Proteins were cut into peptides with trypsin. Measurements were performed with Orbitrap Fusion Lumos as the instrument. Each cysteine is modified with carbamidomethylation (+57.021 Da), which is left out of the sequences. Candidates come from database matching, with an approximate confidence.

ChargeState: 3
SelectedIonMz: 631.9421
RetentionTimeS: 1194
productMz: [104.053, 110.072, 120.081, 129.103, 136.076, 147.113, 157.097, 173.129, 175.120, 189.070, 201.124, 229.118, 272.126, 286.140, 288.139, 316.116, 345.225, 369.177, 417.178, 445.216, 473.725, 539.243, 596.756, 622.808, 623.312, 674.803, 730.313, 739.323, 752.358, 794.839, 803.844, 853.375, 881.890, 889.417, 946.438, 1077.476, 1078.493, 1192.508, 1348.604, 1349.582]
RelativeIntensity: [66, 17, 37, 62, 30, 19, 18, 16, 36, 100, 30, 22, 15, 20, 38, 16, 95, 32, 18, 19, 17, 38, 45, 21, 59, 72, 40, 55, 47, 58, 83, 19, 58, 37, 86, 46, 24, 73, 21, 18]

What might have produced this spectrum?
1. MGVEEGVDMGHEYDGIR (confidence 0.99)

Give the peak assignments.
175.120 -> y1, 345.225 -> y3, 623.312 -> y5, 752.358 -> y6, 889.417 -> y7, 445.216 -> y7++, 946.438 -> y8, 473.725 -> y8++, 1077.476 -> y9, 539.243 -> y9++, 1192.508 -> y10, 596.756 -> y10++, 1348.604 -> y12, 674.803 -> y12++, 739.323 -> y13++, 803.844 -> y14++, 853.375 -> y15++, 881.890 -> y16++, 189.070 -> b2, 288.139 -> b3, 417.178 -> b4, 730.313 -> y13-H2O++, 794.839 -> y14-H2O++, 129.103 -> internal GV-CO, 157.097 -> internal GV, 201.124 -> internal VE-CO, 229.118 -> internal VE, 272.126 -> internal GVD, 286.140 -> internal GVE, 316.116 -> internal EEG, 104.053 -> immonium M, 110.072 -> immonium H, 136.076 -> immonium Y

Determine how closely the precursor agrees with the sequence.
Against the calculated m/z of 631.9417, the error is +0.6 ppm.

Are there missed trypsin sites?
None present.

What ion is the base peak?
m/z: 189.070 | Ion: b2 | Description: the first 2 residues (MG), charge 1+

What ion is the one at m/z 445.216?
Peak at m/z 445.216, assigned y7++: the last 7 residues (HEYDGIR), charge 2+.